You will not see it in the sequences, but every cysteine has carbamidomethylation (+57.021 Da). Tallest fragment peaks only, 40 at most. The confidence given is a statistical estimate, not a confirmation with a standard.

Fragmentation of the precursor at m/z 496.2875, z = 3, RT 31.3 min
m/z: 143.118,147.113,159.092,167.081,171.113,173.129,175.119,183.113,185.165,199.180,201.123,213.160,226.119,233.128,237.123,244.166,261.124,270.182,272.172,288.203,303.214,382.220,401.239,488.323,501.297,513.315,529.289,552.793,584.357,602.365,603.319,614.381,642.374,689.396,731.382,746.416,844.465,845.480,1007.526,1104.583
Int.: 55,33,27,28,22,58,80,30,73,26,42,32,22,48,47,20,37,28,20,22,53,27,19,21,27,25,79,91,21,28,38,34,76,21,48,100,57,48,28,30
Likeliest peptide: VLGLPYLQGQDKR
Confidence in the match: very high, 99%
PTMs: none
Molecular formula: C67H111N19O19
Theoretical neutral mass: 1485.8304 Da
Stretches of unproven order: V1-L2, G9-D11
Assignments: 552.793 (y(9)++), 175.119 (y(1)), 185.165 (a(2)), 844.465 (y(7)), 303.214 (y(2)), 731.382 (y(6)), 603.319 (y(5)), 213.160 (b(2)), 1104.583 (y(9)), 270.182 (b(3)), 1007.526 (y(8))

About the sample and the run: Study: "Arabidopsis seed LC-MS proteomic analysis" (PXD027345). The sample was obtained from Arabidopsis thaliana. Experimental condition: strain: Columbia-0; material: germinating seeds; genotype: wild type; extract: total protein, chloroform/methanol precipitation, tryptic digest. Digestion protease: trypsin. Instrument: Q Exactive HF; fragmentation: HCD.